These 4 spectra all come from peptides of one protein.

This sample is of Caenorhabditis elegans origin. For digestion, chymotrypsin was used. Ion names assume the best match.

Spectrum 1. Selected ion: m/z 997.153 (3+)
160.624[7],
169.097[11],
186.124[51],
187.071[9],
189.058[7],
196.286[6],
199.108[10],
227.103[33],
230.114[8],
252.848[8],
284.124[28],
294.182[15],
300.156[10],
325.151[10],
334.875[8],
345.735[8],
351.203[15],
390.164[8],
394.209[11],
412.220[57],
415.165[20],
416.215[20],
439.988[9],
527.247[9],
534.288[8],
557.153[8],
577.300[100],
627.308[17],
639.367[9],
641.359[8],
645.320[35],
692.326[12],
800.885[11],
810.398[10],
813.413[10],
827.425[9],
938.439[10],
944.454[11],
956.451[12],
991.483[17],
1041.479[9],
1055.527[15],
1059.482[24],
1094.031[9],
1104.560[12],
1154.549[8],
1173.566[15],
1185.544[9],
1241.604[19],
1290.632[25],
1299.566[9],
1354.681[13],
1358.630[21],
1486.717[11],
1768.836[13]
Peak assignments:
294.182 y2 +KF
351.203 y3 +G
577.300 y5 +PE
692.326 y6 +D
991.483 y9 +ADL
1104.560 y10 +L
1290.632 y12 +GE
416.215 b4
645.320 b6 +TQ
813.413 b8 +PA
944.454 b9 +M
1059.482 b10 +D
1358.630 b13 +LGE
1486.717 b14 +K
800.885 b15++ +N
627.308 b6-H2O
1041.479 b10-H2O
1154.549 b11-H2O
169.097 PA internal
186.124 GK internal
187.071 GE internal
199.108 PE-CO internal
227.103 PE internal
230.114 TQ internal
284.124 PEG internal
300.156 LGE internal
412.220 PEGK internal
415.165 PAMD internal
Top hit: KATDTQPAMDLGEKNVGELADLDPEGKF, 99%

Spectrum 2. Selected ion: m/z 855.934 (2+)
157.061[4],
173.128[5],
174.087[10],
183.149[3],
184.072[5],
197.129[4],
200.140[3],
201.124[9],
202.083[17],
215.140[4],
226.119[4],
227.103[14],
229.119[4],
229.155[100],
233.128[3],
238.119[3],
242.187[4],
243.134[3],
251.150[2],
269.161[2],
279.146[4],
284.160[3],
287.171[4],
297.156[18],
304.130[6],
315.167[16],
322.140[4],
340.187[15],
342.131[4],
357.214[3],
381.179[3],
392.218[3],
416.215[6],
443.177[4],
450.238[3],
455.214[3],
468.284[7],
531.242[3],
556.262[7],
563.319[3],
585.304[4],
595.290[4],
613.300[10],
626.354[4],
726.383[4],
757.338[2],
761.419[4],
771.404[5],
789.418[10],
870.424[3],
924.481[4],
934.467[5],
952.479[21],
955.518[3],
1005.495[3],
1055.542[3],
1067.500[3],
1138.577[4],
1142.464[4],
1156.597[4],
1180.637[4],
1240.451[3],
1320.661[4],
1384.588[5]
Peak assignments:
229.155 y2 +PL
392.218 y3 +Y
1180.637 y10
202.083 b2 +NS
315.167 b3 +I
416.215 b4 +T
531.242 b5 +D
757.338 b7 +PE
870.424 b8 +L
1055.542 b10 +KG
1156.597 b11 +T
184.072 b2-H2O
297.156 b3-H2O
1138.577 b11-H2O
174.087 a2
287.171 a3
173.128 SI-CO internal
197.129 IT-H2O internal
201.124 SI internal
215.140 IT internal
227.103 PE internal
242.187 LK internal
243.134 EL internal
304.130 GTY-H2O internal
322.140 GTY internal
340.187 PEL internal
342.131 DPE internal
443.177 TDPE internal
450.238 KGTY internal
455.214 DPEL internal
468.284 PELK internal
626.354 PELKGT internal
Top hit: NSITDPELKGTYYPL, 99%

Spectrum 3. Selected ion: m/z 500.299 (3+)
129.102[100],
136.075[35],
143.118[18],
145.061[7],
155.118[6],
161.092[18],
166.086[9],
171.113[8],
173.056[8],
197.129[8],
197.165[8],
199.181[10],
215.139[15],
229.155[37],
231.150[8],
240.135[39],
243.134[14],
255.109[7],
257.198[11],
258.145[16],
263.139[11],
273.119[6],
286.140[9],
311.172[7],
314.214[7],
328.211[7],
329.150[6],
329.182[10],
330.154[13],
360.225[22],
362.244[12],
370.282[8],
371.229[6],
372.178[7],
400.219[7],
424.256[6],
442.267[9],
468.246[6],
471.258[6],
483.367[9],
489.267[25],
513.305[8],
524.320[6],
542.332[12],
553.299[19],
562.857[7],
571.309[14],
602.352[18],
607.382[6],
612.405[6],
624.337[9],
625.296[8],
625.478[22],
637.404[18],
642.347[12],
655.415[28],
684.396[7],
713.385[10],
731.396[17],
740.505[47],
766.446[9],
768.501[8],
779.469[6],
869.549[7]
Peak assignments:
161.092 y2 +AA
360.225 y4 +KA
489.267 y5 +E
602.352 y6 +L
731.396 y7 +E
607.382 y11++
173.056 b2 +DG
286.140 b3 +L
542.332 b5 +KK
655.415 b6 +L
328.211 b6++
768.501 b7 +I
471.258 y5-H2O
713.385 y7-H2O
524.320 b5-H2O
637.404 b6-H2O
145.061 a2
258.145 a3
740.505 a7
311.172 EKA-H2O internal
329.182 EKA internal
370.282 LKK internal
371.229 LEK internal
372.178 ELE internal
400.219 EKAA internal
442.267 LEKA internal
483.367 LKKL internal
Top hit: DGLKKLIELEKAAA, 99%

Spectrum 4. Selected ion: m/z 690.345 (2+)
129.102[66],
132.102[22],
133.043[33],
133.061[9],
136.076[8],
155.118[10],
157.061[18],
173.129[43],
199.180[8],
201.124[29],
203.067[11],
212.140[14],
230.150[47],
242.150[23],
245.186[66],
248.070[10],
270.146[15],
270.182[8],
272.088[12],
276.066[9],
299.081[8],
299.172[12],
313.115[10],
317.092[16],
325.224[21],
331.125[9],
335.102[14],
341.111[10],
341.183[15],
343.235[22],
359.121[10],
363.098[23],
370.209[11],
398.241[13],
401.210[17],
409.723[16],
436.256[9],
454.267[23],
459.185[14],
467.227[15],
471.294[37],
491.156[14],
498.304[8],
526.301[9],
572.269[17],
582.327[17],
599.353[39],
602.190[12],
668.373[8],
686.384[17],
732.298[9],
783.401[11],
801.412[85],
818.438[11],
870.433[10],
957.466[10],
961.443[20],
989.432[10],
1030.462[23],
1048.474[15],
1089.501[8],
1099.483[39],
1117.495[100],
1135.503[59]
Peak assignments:
132.102 y1 +L
245.186 y2 +L
230.150 b2 +TK
343.235 b3 +L
471.294 b4 +Q
599.353 b6 +GA
686.384 b7 +S
801.412 b8 +D
401.210 b8++
961.443 b9 +C(+57.02)
1048.474 b10 +S
1135.503 b11 +S
212.140 b2-H2O
325.224 b3-H2O
454.267 b4-NH3
582.327 b6-NH3
668.373 b7-H2O
783.401 b8-H2O
1030.462 b10-H2O
1117.495 b11-H2O
173.129 SL-CO internal
201.124 SL internal
203.067 SD internal
242.150 LQ internal
248.070 C(+57.02)S internal
276.066 DC(+57.02) internal
299.172 LQG internal
317.092 C(+57.02)SS-H2O internal
331.125 GASD internal
335.102 C(+57.02)SS internal
363.098 SDC(+57.02) internal
370.209 LQGA internal
133.043 imm C(cam)
Top hit: TKLQGASDC(+57.02)SSLL, 99%

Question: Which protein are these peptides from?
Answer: Probable arginine kinase ZC434.8 (ZC434.8, Q27535).

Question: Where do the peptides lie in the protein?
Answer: TKLQGASDCSSLL (16-28), KATDTQPAMDLGEKNVGELADLDPEGKF (95-122), NSITDPELKGTYYPL (160-174), DGLKKLIELEKAAA (347-360).

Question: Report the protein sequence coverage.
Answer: Sequence coverage is 19% (70 of 360 residues).